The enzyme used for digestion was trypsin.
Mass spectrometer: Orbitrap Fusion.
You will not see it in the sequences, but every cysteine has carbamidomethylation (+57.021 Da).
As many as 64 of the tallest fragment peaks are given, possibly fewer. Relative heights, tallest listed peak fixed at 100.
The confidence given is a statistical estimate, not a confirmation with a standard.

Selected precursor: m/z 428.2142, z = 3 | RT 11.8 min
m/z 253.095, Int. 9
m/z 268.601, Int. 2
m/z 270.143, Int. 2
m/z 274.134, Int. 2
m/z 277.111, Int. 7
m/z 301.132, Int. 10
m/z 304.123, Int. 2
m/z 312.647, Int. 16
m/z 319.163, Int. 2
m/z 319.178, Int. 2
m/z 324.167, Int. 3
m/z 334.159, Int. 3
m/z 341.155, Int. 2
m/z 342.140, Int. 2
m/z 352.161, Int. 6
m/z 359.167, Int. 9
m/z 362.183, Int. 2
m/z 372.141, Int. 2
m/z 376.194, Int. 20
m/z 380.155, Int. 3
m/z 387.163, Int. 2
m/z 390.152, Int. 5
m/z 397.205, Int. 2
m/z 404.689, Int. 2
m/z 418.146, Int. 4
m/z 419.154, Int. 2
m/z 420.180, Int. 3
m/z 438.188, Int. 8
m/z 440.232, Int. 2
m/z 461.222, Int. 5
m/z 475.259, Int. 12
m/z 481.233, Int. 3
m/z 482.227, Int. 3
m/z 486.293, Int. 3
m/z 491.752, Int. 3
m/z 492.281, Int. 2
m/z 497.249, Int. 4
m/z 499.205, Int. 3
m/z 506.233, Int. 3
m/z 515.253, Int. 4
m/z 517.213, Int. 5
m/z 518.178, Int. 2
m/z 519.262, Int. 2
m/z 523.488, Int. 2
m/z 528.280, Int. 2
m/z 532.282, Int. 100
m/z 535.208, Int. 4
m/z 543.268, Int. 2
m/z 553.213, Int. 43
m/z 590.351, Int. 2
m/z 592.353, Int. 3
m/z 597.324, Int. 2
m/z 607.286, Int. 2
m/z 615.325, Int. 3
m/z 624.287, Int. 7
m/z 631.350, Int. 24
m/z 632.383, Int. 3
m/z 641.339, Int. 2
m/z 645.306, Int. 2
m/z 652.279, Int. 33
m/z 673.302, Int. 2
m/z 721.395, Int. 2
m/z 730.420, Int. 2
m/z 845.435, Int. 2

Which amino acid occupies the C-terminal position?
R, arginine.

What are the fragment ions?
277.111 b_4++, 301.132 b_2, 352.161 internal HDV, 359.167 y_3-NH3, 376.194 y_3, 390.152 internal HHD, 404.689 b_7++, 420.180 b_3-H2O, 438.188 b_3, 475.259 y_4, 491.752 y_9++, 515.253 y_5-NH3, 532.282 y_5, 535.208 b_4-H2O, 553.213 b_4, 624.287 a_5, 631.350 y_6, 652.279 b_5, 730.420 y_7, 845.435 y_8

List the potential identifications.
1. YHHDVVGVNSR, firm, 99%

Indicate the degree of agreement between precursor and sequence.
The error is -0.5 ppm, given a calculated m/z of 428.2144.

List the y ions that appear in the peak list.
y3, y4, y5, y6, y7, y8 and y9.